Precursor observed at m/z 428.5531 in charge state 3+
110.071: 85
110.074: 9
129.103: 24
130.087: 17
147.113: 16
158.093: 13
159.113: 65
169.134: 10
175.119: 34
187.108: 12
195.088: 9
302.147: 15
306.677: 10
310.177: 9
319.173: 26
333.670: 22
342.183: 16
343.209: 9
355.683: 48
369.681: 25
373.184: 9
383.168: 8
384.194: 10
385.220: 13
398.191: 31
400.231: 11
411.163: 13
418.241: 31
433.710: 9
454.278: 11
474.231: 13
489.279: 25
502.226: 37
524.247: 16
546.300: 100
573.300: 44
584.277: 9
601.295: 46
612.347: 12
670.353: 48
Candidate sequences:
1) TDREVHGAVGSR: 99%
PTMs: none; Error: -0.3 ppm; Backbone bonds with an ion: 8 of 11
Identified fragments:
110.071: 85 "H immonium"
110.074: 9 "?"
129.103: 24 "?"
130.087: 17 "?"
147.113: 16 "?"
158.093: 13 "y1-NH3+"
159.113: 65 "?"
169.134: 10 "?"
175.119: 34 "y1+"
187.108: 12 "?"
195.088: 9 "internal HG"
302.147: 15 "y3-NH3+"
306.677: 10 "?"
310.177: 9 "?"
319.173: 26 "y3+"
333.670: 22 "y7-NH3++"
342.183: 16 "y7++"
343.209: 9 "?"
355.683: 48 "?"
369.681: 25 "b6++"
373.184: 9 "b3+"
383.168: 8 "?"
384.194: 10 "?"
385.220: 13 "internal REV"
398.191: 31 "b7++"
400.231: 11 "y4-H2O+"
411.163: 13 "?"
418.241: 31 "y4+"
433.710: 9 "b8++"
454.278: 11 "?"
474.231: 13 "a4+"
489.279: 25 "y5+"
502.226: 37 "b4+"
524.247: 16 "?"
546.300: 100 "y6+"
573.300: 44 "a5+"
584.277: 9 "?"
601.295: 46 "b5+"
612.347: 12 "?"
670.353: 48 "?"

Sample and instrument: Taxonomy: Homo sapiens. Experimental condition: clinical group: histologically normal; time: adult; material: spinal cord; extract: SDS-PAGE gel protein fractionation; method: gel fractionation, LTQ Orbitrap Elite; fraction: 20. The data were collected using HCD fragmentation.